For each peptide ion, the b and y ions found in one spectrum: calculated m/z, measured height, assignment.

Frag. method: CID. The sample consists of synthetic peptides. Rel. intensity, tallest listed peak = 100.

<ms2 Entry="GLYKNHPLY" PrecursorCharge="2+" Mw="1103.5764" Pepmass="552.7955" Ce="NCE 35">
<mz_array>171.1128 182.0812 295.1652 334.1761 357.1901 386.2110 392.2180 405.7165 462.2711 467.7427 524.2847 529.2769 576.3140 643.3198 713.3729 771.4148 810.4257 923.5098 934.4781</mz_array>
<intensity_array>2 1 6 3 5 2 52 13 95 32 2 2 3 10 100 14 2 2 14</intensity_array>
<ion>"b2" "y1" "y2" "b3" "b6++" "y6++" "y3" "b7++" "b4" "y7++" "y8++" "y4" "b5" "y5" "b6" "y6" "b7" "b8" "y7"</ion>
</ms2>

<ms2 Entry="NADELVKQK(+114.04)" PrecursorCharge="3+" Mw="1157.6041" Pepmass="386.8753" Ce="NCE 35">
<mz_array>186.0873 195.1108 259.1583 261.1557 301.1143 308.6925 365.2345 389.2143 429.7558 430.1569 449.7351 487.2693 517.3093 522.7878 543.2409 616.3777 642.3093 729.4617</mz_array>
<intensity_array>16 3 18 7 2 15 11 2 4 10 4 100 17 95 5 8 2 3</intensity_array>
<ion>"b2" "y2++" "y3++" "y1" "b3" "y4++" "y5++" "y2" "y6++" "b4" "b8++" "y7++" "y3" "y8++" "b5" "y4" "b6" "y5"</ion>
</ms2>

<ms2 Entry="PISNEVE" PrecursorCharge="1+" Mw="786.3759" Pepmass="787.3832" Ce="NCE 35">
<mz_array>247.1288 298.1761 376.1714 412.2191 490.2144 541.2617 577.2464 640.3301 690.3304</mz_array>
<intensity_array>1 6 2 13 2 61 13 100 2</intensity_array>
<ion>"y2" "b3" "y3" "b4" "y4" "b5" "y5" "b6" "y6"</ion>
</ms2>

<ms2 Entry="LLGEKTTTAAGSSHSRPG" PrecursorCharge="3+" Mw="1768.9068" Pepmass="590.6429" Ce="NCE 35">
<mz_array>173.0921 227.1754 277.1457 284.1969 320.6617 329.1932 364.1777 392.6884 413.2395 416.2252 428.2070 458.2609 463.7256 493.7795 514.2494 522.2902 541.3344 553.2841 564.7733 565.8062 615.2971 640.3162 642.3821 677.8517 679.3445 721.3677 727.3482 743.4298 772.3766 784.3696 799.4183 828.9186 844.4775 855.4067 915.5146 926.4438 986.5517 1027.4916 1043.5731 1128.5392 1130.6052 1217.6372 1229.5869</mz_array>
<intensity_array>2 7 8 2 4 4 6 9 4 21 11 2 6 2 4 2 3 59 9 6 14 15 2 5 25 4 9 6 100 25 18 10 3 12 6 3 4 2 3 3 2 2 1</intensity_array>
<ion>"y2" "b2" "y5++" "b3" "y6++" "y3" "y7++" "y8++" "b4" "y4" "y9++" "b9++" "y10++" "b10++" "y11++" "b11++" "b5" "y5" "y12++" "b12++" "y13++" "y6" "b6" "b14++" "y14++" "b15++" "y7" "b7" "y16++" "y8" "b16++" "y17++" "b8" "y9" "b9" "y10" "b10" "y11" "b11" "y12" "b12" "b13" "y13"</ion>
</ms2>

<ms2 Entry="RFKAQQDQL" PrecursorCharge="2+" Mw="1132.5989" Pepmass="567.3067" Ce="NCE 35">
<mz_array>260.1605 304.1768 316.1874 375.1874 380.2166 415.7220 432.2718 437.7301 501.7594 503.3089 631.3674 702.3417 759.4260 830.4366 874.4530 977.5051 1002.5115</mz_array>
<intensity_array>18 18 2 4 11 5 33 61 54 36 45 7 34 5 100 3 2</intensity_array>
<ion>"y2" "b2" "b5++" "y3" "b6++" "y7++" "b3" "b7++" "b8++" "b4" "b5" "y6" "b6" "y7" "b7" "y8" "b8"</ion>
</ms2>

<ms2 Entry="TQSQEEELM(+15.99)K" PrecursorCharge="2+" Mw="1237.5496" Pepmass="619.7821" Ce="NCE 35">
<mz_array>230.1135 294.1482 317.1456 407.2323 445.2041 461.7130 505.2290 536.2748 569.2582 574.2467 665.3174 703.2893 794.3600 832.3319 922.4186 945.4160 1009.4507 1092.4514</mz_array>
<intensity_array>31 6 4 8 4 1 6 17 8 9 15 6 20 7 14 8 100 9</intensity_array>
<ion>"b2" "y2" "b3" "y3" "b4" "y7++" "y8++" "y4" "y9++" "b5" "y5" "b6" "y6" "b7" "y7" "b8" "y8" "b9"</ion>
</ms2>

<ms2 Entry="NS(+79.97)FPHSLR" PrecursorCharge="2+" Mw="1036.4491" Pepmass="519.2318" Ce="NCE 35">
<mz_array>175.1190 256.6506 282.0486 288.2030 305.1770 332.1180 375.2350 378.7112 429.1170 432.1760 462.2104 512.2939 609.3467 663.2286 750.2607 756.4152 863.3447</mz_array>
<intensity_array>11 9 16 8 6 10 18 19 7 3 47 14 100 6 2 24 5</intensity_array>
<ion>"y1" "y4++" "b2" "y2" "y5++" "b5++" "y3" "y6++" "b3" "b7++" "y7++" "y4" "y5" "b5" "b6" "y6" "b7"</ion>
</ms2>

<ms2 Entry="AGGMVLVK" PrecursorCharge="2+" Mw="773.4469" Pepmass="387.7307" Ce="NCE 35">
<mz_array>129.0659 147.1128 186.0873 229.6705 246.1812 295.1907 317.1278 323.7014 352.2122 359.2653 416.1962 458.3337 529.2803 589.3742 628.3487 646.3956 703.4171</mz_array>
<intensity_array>25 22 5 1 17 2 12 7 11 23 11 39 17 11 40 100 49</intensity_array>
<ion>"b2" "y1" "b3" "y4++" "y2" "y5++" "b4" "y6++" "y7++" "y3" "b5" "y4" "b6" "y5" "b7" "y6" "y7"</ion>
</ms2>

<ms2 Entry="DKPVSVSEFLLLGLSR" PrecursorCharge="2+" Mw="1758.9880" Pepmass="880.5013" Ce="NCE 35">
<mz_array>262.1510 375.2350 432.2565 440.2504 527.2824 545.3406 567.8295 608.3346 617.3637 626.3508 658.4246 693.3874 710.4139 713.3828 749.9294 758.9403 771.5087 793.4454 822.9878 842.4254 918.5771 989.4938 1047.6198 1102.5779 1134.6517 1215.6620 1233.7201 1320.7522 1328.7460 1385.7675 1419.8206 1498.8516 1516.8734 1585.8835</mz_array>
<intensity_array>3 5 37 4 6 24 1 5 1 14 26 2 2 6 10 68 19 6 72 13 30 7 18 14 100 16 30 56 24 3 6 6 81 3</intensity_array>
<ion>"y2" "y3" "y4" "b4" "b5" "y5" "y10++" "b11++" "y11++" "b6" "y6" "b13++" "y13++" "b7" "b14++" "y14++" "y7" "b15++" "y15++" "b8" "y8" "b9" "y9" "b10" "y10" "b11" "y11" "y12" "b12" "b13" "y13" "b14" "y14" "b15"</ion>
</ms2>

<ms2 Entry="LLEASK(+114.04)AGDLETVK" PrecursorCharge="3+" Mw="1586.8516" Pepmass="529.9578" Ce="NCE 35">
<mz_array>227.1754 356.2180 414.2347 416.7242 427.2551 442.7455 476.2715 500.2589 514.2871 537.7931 581.3091 589.3555 616.8277 681.3490 704.3825 737.8910 761.4039 832.4411</mz_array>
<intensity_array>11 3 1 1 3 1 4 2 3 1 6 3 10 100 4 9 12 4</intensity_array>
<ion>"b2" "b3" "b7++" "y8++" "b4" "b8++" "y4" "b9++" "b5" "y9++" "y10++" "y5" "y11++" "y12++" "y6" "y13++" "y7" "y8"</ion>
</ms2>

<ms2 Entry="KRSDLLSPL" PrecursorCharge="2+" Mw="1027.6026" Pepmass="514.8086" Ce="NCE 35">
<mz_array>229.1547 285.2033 316.1867 357.2189 400.7349 429.2708 449.2613 487.2623 542.3548 600.3464 657.3818 713.4304 800.4625 897.5153 900.5149</mz_array>
<intensity_array>100 1 30 2 6 1 25 15 2 6 2 46 86 1 2</intensity_array>
<ion>"y2" "b2" "y3" "b6++" "b7++" "y4" "b8++" "b4" "y5" "b5" "y6" "b6" "b7" "b8" "y8"</ion>
</ms2>

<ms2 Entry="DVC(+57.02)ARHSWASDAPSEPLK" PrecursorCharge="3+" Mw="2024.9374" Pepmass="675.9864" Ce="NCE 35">
<mz_array>215.1026 260.1969 301.6394 357.2496 370.1689 371.2107 375.1333 413.6849 446.1704 472.2402 486.2922 506.7245 507.7588 542.2431 573.3243 585.7591 600.7984 602.2715 643.2726 644.3144 670.3770 678.7911 712.8439 739.3304 741.4141 770.8335 790.8944 826.3624 835.3548 856.4411 883.8812 906.4283 940.4232 943.4731 955.9625 1012.4418 1014.5102 1083.4789 1170.5109 1200.5895 1285.5378 1287.6216 1356.5750</mz_array>
<intensity_array>2 2 2 25 7 4 2 20 2 2 6 32 3 61 7 15 8 12 100 19 67 2 2 21 47 2 6 51 32 31 4 53 24 58 2 3 47 3 2 7 4 3 4</intensity_array>
<ion>"b2" "y2" "b5++" "y3" "b6++" "y7++" "b3" "b7++" "b4" "y9++" "y4" "b8++" "y10++" "b9++" "y5" "b10++" "y11++" "b5" "b11++" "y12++" "y6" "b12++" "y13++" "b6" "y7" "b14++" "y14++" "b7" "b15++" "y8" "b16++" "y16++" "b17++" "y9" "y17++" "b8" "y10" "b9" "b10" "y11" "b11" "y12" "b12"</ion>
</ms2>